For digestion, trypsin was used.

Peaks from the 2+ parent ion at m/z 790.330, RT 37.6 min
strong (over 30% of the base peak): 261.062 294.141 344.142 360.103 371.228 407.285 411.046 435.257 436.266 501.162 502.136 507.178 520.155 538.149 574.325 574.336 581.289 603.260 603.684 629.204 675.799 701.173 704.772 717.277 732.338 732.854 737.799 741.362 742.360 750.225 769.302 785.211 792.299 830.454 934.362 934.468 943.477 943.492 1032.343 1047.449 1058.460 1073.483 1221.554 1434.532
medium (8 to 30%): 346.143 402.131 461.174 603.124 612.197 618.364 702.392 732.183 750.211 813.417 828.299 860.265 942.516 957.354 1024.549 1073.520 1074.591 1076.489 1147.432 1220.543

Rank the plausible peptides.
  DDEFY(ph)QQWQLK (confidence 0.99)

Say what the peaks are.
360.103: b(3)
371.228: y(3)-NH3
507.178: b(4)
574.336: y(4)
702.392: y(5)
732.183: b(5)-H2O
750.211: b(5)
813.417: y(6)-NH3
830.454: y(6)
860.265: b(6)-H2O
1073.483: y(7)
1220.543: y(8)

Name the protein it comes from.
Alpha-ketoglutarate-dependent dioxygenase FTO (FTO, Q9C0B1), residues 35 to 45.

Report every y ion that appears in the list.
y4, y5, y6, y7 and y8.